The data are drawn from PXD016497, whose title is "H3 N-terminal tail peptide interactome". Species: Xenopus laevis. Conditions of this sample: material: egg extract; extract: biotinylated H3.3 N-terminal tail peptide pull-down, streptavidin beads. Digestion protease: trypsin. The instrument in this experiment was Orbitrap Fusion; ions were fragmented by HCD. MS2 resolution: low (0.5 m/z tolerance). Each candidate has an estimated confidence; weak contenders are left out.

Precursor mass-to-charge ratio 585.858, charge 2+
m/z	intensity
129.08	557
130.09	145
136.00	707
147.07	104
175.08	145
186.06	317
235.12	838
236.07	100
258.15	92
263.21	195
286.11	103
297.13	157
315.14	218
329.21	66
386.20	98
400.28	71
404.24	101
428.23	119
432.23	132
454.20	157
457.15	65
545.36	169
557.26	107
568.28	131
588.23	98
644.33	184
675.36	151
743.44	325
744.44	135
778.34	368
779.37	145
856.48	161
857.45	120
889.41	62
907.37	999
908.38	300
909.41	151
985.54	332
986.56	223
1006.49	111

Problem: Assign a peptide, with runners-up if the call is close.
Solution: GKEIVVLGVEK (99%)

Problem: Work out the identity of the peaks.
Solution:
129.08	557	y1-H2O
130.09	145	?
136.00	707	?
147.07	104	y1
175.08	145	?
186.06	317	b2
235.12	838	?
236.07	100	?
258.15	92	y2-H2O
263.21	195	?
286.11	103	?
297.13	157	b3-H2O
315.14	218	b3
329.21	66	?
386.20	98	?
400.28	71	a4
404.24	101	?
428.23	119	b4
432.23	132	y4
454.20	157	?
457.15	65	?
545.36	169	y5
557.26	107	y10++
568.28	131	?
588.23	98	?
644.33	184	y6
675.36	151	?
743.44	325	y7
744.44	135	y7 M+1
778.34	368	?
779.37	145	?
856.48	161	y8
857.45	120	?
889.41	62	?
907.37	999	?
908.38	300	?
909.41	151	?
985.54	332	y9
986.56	223	y9 M+1
1006.49	111	b10-H2O

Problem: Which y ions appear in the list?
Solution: y1, y4, y5, y6, y7, y8, y9 and y10.

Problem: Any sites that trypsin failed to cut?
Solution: Yes, 1; the enzyme did not cut after K2.

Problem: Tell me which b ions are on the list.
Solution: b2, b3 and b4.